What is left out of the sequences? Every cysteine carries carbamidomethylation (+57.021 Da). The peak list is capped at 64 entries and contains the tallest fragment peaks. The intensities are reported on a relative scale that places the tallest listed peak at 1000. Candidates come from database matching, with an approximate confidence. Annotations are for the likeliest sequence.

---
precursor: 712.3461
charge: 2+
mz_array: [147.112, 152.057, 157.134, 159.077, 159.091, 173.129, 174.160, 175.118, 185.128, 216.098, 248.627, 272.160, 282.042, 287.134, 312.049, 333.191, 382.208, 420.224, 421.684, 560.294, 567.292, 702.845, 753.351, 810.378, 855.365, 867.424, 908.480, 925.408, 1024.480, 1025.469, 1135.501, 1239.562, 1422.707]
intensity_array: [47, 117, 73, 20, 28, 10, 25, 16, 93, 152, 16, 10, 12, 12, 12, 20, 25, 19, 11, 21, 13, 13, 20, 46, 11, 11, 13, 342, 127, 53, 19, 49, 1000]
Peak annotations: 925.408 = y8 | 1024.480 = y9 | 185.128 = b2 | 157.134 = a2 | 1239.562 = y11 | 147.112 = y1 | 810.378 = y7 | 159.091 = Imm-W | 382.208 = b4-H2O | 753.351 = y6 | 333.191 = y2 | 1135.501 = y10-NH3 | 420.224 = y3 | 567.292 = y4 | 287.134 = int ASQ | 272.160 = b3
Peptide call: LASQVN(+0.98)GGEFSWK, near certain
Chemical formula: C64H94N16O21 | Calculated mass: 1422.6779 Da | Error: -0.2 ppm | Protein match: Importin N-terminal domain-containing protein (xpo-1, Q23089) | Residues: 490-502 | Measured neutral mass: 1422.678 Da

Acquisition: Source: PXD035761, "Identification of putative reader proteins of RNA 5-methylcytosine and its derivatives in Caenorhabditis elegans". Sample species: Caenorhabditis elegans. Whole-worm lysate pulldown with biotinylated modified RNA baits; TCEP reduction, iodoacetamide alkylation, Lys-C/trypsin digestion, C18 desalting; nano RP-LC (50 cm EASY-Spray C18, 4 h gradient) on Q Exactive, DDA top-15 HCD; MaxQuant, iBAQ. Sample details: material: whole worm lysate, RNA bait pulldown; time: gravid adult; medium: NGM plates with E. coli HB101. The peptides come from proteins digested with trypsin. Instrument: Q Exactive. Processing: isotope clusters collapsed and converted to charge 1; other peaks left as measured.